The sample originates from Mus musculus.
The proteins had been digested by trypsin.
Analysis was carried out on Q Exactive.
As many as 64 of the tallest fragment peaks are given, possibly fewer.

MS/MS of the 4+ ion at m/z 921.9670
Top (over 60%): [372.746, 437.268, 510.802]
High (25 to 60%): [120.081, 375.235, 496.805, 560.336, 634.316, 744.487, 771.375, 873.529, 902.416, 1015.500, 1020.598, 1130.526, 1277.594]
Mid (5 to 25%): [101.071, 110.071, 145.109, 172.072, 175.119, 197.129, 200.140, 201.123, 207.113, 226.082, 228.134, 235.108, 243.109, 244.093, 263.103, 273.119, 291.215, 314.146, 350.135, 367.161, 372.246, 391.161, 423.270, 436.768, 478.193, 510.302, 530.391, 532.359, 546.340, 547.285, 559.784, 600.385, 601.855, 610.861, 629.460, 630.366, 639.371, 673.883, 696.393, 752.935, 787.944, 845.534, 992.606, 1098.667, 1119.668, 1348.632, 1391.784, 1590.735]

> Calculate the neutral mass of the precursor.
3683.839 Da, where the mass equals 4 times (m/z − 1.00728).

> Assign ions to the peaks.
m/z 175.12: y1
m/z 375.24: y3
m/z 547.29: y5
m/z 634.32: y6
m/z 771.38: y7
m/z 902.42: y8
m/z 1015.50: y9
m/z 1130.53: y10
m/z 1277.59: y11
m/z 1348.63: y12
m/z 1590.74: y14
m/z 530.39: b2
m/z 629.46: b3
m/z 744.49: b4
m/z 372.75: b4++
m/z 873.53: b5
m/z 437.27: b5++
m/z 1020.60: b6
m/z 510.80: b6++
m/z 1119.67: b7
m/z 560.34: b7++
m/z 610.86: b8++
m/z 639.37: b9++
m/z 1391.78: b10
m/z 696.39: b10++
m/z 752.94: b11++
m/z 601.86: b8-H2O++
m/z 630.37: b9-H2O++
m/z 787.94: b12-NH3++
m/z 845.53: a5
m/z 992.61: a6
m/z 172.07: internal GN
m/z 200.14: internal NL-CO
m/z 201.12: internal VT
m/z 207.11: internal SF-CO
m/z 228.13: internal NL
m/z 235.11: internal SF
m/z 243.11: internal NQ
m/z 244.09: internal DQ
m/z 263.10: internal FD
m/z 273.12: internal TGN
m/z 314.15: internal NQA
m/z 350.14: internal SFD
m/z 391.16: internal FDQ
m/z 478.19: internal SFDQ
m/z 101.07: imm(Q)
m/z 110.07: imm(H)
m/z 120.08: imm(F)
m/z 145.11: whole tag

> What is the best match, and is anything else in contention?
1. (itraq4)-IK(itraq4)VDEFVTGNLSFDQINQAFDLMHSGDSIR (confident, 99%)